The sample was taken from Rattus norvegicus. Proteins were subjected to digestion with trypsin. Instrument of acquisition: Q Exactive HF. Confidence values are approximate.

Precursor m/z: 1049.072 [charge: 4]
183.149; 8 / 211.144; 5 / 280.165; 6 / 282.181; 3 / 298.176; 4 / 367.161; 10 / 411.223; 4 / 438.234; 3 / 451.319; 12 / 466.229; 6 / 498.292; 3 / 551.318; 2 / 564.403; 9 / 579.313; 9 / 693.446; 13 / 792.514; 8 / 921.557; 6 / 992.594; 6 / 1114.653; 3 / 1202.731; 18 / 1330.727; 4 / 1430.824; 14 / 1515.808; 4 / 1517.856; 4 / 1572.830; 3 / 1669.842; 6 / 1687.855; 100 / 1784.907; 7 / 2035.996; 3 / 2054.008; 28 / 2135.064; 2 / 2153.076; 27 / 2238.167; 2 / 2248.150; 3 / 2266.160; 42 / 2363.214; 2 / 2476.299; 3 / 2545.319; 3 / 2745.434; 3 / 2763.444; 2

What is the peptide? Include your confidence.
(tmtpro)-EAVRPSAVSEGQGDPPGDVLPISLSPMPLAEVELK(tmtpro)
Confidence in the match: 99%

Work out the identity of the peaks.
y1	451.319
y2	564.403
y3	693.446
y4	792.514
y5	921.557
y6	992.594
y8	1202.731
y10	1430.824
y11	1517.856
b8	1114.653
b10	1330.727
b12	1515.808
b13	1572.830
b14	1687.855
b15	1784.907
b18	2054.008
b19	2153.076
b20	2266.160
b21	2363.214
b22	2476.299
b25	2763.444
b14-18	1669.842
b18-18	2035.996
b19-18	2135.064
b20-18	2248.150
b23-18	2545.319
b25-18	2745.434
a20	2238.167
int LP-28	183.149
int LP	211.144
int PIS-18	280.165
int PLA	282.181
int PIS	298.176
int GDPP	367.161
int PLAE	411.223
int PPGDV	466.229
int PISLS	498.292
int PPGDVL	579.313